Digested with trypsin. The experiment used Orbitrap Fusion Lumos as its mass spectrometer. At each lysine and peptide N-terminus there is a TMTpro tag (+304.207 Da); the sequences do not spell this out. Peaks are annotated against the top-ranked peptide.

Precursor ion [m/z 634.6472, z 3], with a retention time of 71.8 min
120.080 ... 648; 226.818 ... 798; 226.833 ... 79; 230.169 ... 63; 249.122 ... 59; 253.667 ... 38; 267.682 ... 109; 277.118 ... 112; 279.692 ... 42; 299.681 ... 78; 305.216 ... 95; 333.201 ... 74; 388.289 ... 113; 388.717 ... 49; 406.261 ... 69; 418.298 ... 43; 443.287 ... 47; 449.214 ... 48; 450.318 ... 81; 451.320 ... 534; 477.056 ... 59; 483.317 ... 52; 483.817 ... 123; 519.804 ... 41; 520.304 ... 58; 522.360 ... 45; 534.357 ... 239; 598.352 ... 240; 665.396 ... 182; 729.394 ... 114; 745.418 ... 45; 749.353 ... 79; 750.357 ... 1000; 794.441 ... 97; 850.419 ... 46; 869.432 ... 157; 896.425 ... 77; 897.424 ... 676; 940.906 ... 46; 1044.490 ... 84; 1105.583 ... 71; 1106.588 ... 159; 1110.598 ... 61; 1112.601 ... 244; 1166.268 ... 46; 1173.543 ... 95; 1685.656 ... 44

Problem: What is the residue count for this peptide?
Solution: 10 residues in total.

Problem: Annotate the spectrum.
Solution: 451.32 y1; 598.35 y2; 299.68 y2^2; 729.39 y3; 406.26 b1; 520.30 b2; 750.36 b4; 897.42 b5; 1044.49 b6; 1173.54 b7; 534.36 y2-64; 267.68 y2-64^2; 665.40 y3-64; 794.44 y4-64; 869.43 a5; 249.12 int FE-28; 277.12 int FE; 120.08 Imm-F; 305.22 tag ion

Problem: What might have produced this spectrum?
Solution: TNDDFFEMM[+15.9949]K - very strong

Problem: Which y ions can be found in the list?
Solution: y1, y2 and y3.